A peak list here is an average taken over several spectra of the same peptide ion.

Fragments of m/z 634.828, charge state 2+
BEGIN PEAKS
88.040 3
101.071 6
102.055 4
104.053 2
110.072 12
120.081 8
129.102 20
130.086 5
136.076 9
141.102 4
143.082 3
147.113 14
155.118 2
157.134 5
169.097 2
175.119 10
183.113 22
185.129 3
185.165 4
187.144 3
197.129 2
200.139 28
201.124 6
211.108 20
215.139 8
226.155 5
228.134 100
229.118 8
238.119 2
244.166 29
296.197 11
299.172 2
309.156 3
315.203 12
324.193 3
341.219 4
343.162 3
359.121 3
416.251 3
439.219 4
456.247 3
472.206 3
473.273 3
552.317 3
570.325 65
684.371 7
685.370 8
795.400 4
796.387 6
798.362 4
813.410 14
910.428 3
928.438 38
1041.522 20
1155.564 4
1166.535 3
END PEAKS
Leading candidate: LNIDQN[Deamidated]PGTAPK, 0.98
Formula: C54H89N15O20
Intensity explained: 76%
Taxon: Escherichia coli
Peak labels: 147.113 y1, 244.166 y2, 315.203 y3, 416.251 y4, 473.273 y5, 570.325 y6, 813.410 y8, 928.438 y9, 1041.522 y10, 1155.564 y11, 228.134 b2, 341.219 b3, 456.247 b4, 796.387 b7, 129.102 y1-H2O, 130.086 y1-NH3, 226.155 y2-H2O, 552.317 y6-H2O, 795.400 y8-H2O, 910.428 y9-H2O, 211.108 b2-NH3, 324.193 b3-NH3, 439.219 b4-NH3, 200.139 a2, 141.102 AP-CO internal, 169.097 AP internal, 201.124 ID-CO internal, 229.118 ID internal, 343.162 NID internal, 359.121 DQN[Deamidated] internal, 472.206 IDQN[Deamidated] internal, 88.040 imm. D, 101.071 imm. Q

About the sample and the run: The sample material stems from Escherichia coli. Which fragmentation method? HCD.